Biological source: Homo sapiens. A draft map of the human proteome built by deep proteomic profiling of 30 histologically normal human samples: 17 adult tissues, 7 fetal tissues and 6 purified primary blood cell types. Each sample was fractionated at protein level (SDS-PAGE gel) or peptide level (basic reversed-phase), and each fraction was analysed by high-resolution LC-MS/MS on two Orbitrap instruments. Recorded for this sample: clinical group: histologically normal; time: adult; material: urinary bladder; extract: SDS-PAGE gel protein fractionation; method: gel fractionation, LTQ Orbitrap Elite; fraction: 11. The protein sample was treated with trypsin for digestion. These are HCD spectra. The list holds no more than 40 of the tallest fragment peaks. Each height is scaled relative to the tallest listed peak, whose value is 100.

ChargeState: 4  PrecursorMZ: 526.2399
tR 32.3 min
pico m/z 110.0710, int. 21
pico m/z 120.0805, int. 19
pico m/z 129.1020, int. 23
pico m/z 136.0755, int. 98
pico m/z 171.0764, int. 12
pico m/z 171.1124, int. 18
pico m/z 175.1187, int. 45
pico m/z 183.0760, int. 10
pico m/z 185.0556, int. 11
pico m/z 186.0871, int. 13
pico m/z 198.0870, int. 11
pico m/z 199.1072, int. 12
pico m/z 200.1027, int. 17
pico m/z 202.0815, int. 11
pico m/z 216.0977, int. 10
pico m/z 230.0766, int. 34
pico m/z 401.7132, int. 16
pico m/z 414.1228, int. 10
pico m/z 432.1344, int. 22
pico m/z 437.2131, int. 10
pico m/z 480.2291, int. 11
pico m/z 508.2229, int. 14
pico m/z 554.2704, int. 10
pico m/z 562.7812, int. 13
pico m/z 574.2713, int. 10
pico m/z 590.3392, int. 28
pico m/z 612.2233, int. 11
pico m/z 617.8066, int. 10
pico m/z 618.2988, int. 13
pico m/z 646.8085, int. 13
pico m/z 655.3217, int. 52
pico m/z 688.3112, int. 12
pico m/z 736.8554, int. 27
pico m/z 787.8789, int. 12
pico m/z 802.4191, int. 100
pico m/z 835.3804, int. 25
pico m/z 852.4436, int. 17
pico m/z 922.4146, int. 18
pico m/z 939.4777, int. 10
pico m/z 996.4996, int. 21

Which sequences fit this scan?
NDSDPTYGQQGHPN[+0.9840]TWKR (0.99)

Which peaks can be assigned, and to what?
110.07 imm H, 136.08 imm Y, 171.11 internal-PT-CO, 175.12 y1, 186.09 internal-GQ, 199.11 internal-PT, 202.08 a2, 230.08 b2, 401.71 y6++, 414.12 b4-H2O, 432.13 b4, 437.21 y11+++, 554.27 y9-NH3++, 562.78 y9++, 590.34 y4, 612.22 b6-H2O, 617.81 y10-H2O++, 618.30 y10-NH3++, 646.81 y11-NH3++, 655.32 y11++, 736.86 y12++, 802.42 y6, 939.48 y7, 996.50 y8

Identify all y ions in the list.
y1, y4, y6, y7, y8, y9, y11 and y12.

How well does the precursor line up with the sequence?
The theoretical value, m/z 526.2385, yields a relative error of +2.6 ppm.

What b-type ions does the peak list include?
b2 and b4.

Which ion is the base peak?
The peak at m/z 802.4191 is y6: the last 6 residues (PNTWKR), charge 1+.